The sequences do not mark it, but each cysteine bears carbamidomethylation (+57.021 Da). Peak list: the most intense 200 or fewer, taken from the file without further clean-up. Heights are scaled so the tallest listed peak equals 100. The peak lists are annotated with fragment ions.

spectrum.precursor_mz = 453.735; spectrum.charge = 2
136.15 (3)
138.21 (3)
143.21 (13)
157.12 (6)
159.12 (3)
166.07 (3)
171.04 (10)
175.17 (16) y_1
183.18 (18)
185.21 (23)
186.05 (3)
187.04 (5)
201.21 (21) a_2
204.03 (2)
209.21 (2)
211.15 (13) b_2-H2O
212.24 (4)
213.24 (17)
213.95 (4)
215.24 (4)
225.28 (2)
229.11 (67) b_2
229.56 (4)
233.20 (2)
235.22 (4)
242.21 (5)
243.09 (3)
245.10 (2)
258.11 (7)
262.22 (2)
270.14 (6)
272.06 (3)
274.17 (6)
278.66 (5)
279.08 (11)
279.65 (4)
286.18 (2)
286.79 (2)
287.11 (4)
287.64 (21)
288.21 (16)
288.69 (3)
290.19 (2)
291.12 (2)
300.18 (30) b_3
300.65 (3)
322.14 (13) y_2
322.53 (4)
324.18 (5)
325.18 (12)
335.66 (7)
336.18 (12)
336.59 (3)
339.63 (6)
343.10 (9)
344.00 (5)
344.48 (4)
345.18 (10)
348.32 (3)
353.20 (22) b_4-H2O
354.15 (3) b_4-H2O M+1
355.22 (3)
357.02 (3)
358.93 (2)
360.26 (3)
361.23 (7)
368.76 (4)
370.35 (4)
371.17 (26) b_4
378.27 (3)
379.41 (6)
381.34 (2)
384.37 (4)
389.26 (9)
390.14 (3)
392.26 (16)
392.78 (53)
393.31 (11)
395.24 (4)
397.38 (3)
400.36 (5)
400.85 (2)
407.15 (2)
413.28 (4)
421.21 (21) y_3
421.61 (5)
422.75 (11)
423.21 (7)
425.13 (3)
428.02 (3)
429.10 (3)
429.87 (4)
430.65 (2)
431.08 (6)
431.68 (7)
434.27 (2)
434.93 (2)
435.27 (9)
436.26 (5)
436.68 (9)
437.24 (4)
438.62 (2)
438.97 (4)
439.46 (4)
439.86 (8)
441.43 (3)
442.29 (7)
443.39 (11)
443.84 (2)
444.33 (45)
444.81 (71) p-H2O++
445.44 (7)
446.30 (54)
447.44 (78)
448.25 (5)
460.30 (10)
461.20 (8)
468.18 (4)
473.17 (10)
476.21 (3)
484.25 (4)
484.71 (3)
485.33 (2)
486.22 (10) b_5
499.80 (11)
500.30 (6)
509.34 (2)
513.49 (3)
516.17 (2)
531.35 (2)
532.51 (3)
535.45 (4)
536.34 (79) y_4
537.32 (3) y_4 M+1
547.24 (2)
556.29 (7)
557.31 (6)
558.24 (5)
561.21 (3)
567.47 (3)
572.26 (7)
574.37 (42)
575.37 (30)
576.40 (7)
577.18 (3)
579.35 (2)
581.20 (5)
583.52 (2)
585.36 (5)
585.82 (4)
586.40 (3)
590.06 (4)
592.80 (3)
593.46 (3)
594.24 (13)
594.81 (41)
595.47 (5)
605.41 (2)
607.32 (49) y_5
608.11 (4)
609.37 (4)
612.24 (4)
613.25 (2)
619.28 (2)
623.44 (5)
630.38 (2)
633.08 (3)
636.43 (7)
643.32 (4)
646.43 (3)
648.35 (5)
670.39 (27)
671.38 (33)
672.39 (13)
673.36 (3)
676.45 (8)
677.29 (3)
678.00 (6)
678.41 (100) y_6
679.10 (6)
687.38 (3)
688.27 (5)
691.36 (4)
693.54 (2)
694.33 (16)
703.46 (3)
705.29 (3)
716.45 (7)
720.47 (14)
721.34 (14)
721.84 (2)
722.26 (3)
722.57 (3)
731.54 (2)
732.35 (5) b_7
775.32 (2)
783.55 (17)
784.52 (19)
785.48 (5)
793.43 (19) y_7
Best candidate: LDAADVFR [99%]
Modifications: none
Calculated monoisotopic mass: 905.4607 Da
Protein: Myosin motor domain-containing protein (AB1Y20_008631, A0AB34IR19)
Position in protein: 1490-1497
Taxon: Prymnesium parvum
Measured neutral mass: 905.455 Da
Residues the ladder does not order: none

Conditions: Sample species: Prymnesium parvum. Digestion was done with trypsin. Note that the data were acquired on Orbitrap Fusion with CID fragmentation. Fragment m/z values are accurate only to about 0.5.